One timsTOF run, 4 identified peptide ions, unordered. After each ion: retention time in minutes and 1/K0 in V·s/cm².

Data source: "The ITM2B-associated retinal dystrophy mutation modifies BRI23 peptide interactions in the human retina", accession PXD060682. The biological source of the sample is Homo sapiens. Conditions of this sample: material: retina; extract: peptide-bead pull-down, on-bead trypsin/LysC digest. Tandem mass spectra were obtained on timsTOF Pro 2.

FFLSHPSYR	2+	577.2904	21.1	0.912
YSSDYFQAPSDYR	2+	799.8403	24.3	1.034
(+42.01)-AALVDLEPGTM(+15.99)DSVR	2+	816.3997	29.1	1.050
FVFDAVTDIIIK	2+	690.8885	42.2	0.971